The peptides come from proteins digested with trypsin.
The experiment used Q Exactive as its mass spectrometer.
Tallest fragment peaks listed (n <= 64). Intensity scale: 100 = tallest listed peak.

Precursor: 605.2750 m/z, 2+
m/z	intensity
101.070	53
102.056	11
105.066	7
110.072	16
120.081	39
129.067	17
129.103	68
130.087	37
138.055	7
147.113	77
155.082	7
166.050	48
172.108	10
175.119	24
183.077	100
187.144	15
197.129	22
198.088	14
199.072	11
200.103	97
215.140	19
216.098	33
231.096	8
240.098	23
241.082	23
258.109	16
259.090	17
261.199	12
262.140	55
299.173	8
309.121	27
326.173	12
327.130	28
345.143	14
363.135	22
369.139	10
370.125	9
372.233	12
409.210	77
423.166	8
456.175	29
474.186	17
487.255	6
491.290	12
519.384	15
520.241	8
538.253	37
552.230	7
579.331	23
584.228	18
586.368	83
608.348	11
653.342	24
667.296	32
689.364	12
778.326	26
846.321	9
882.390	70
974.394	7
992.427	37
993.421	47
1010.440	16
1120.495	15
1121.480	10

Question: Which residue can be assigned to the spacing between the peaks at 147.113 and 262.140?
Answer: gap=115.027; residue=aspartate (D); residue mass=115.027

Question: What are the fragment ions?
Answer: {"147.113": "y1 +K", "262.140": "y2 +D", "409.210": "y3 +F", "538.253": "y4 +E", "667.296": "y5 +E", "882.390": "y7 +SQ", "1010.440": "y8 +Q", "200.103": "b2 +AQ", "129.103": "y1-H2O", "130.087": "y1-NH3", "520.241": "y4-H2O", "778.326": "y6-NH3", "992.427": "y8-H2O", "993.421": "y8-NH3", "1120.495": "y9-H2O", "1121.480": "y9-NH3", "183.077": "b2-NH3", "172.108": "a2", "198.088": "internal-QS-H2O", "216.098": "internal-QS", "240.098": "internal-QE-H2O", "258.109": "internal-QE", "327.130": "internal-SQE-H2O", "345.143": "internal-SQE", "474.186": "internal-SQEE", "101.070": "imm Q", "102.056": "imm E", "120.081": "imm F"}

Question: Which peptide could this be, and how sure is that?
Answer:
* AQQSQEEFDK | confident

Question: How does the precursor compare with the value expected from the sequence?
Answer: Compared with the calculated m/z (605.2727), the error amounts to +3.7 ppm.

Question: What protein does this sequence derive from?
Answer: Fructose-bisphosphate aldolase class 1 (fda, A0AA87NQC8, Treponema medium), residues 271 to 280.

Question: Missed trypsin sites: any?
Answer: There are none.